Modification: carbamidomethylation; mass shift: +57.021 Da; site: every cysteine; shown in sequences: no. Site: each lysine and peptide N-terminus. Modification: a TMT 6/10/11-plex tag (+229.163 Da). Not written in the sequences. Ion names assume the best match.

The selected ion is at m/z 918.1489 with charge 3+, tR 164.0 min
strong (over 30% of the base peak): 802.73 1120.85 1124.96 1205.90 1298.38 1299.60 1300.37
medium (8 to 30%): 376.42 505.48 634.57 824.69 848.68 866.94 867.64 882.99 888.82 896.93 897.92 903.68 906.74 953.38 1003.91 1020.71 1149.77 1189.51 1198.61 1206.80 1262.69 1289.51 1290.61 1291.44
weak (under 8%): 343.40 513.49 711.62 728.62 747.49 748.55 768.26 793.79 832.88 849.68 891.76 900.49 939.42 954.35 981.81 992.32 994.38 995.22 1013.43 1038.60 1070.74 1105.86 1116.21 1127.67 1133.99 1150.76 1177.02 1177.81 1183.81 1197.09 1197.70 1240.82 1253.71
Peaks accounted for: 376.42 -> y1 +K, 505.48 -> y2 +E, 634.57 -> y3 +E, 747.49 -> y4 +I, 848.68 -> y5 +T, 1127.67 -> y7 +QE(+21.98), 1240.82 -> y8 +I, 802.73 -> y11 2+ +YSL, 866.94 -> y12 2+ +E, 1013.43 -> y14 2+ +YE, 1120.85 -> y16 2+ +TN, 1205.90 -> y18 2+ +GI, 343.40 -> b1 +I, 513.49 -> b3 +GI, 728.62 -> b5 +TN, 891.76 -> b6 +Y, 1020.71 -> b7 +E, 1149.77 -> b8 +E, 953.38 -> b14 2+, 1003.91 -> b15 2+ +T, 1124.96 -> b17 2+ +IE, 1189.51 -> b18 2+ +E, 711.62 -> b5-NH3, 849.68 -> y5 isotope, 1150.76 -> b8 isotope
Leading candidate: IGITNYEEYSLIQETIEEK with a sodium ion in place of a proton (+21.982 Da); the site is not settled (90%)
Protein match: Talin-2 (Tln2, Q71LX4)
Residues: 121-139
Species: Mus musculus
Precursor neutral mass: 2751.425 Da

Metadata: The sample was obtained from Mus musculus. Cross-sectional aging study of hearts from genetically diverse Diversity Outbred mice at 6, 12 and 18 months of age, combining transcriptome and TMT proteome data to find age-related changes and genetic loci modulating them. Ten mice of mixed age and sex were labelled per TMT 10-plex batch, and each batch was fractionated. Sample conditions: strain: Diversity Outbred; material: heart; mixed in run: 10 mice of ages 6, 12 and 18 months, both sexes. Digestion was done with trypsin. For these measurements the instrument was Orbitrap Fusion and fragmentation was done by CID. Expect fragment mass errors of up to 0.5 m/z.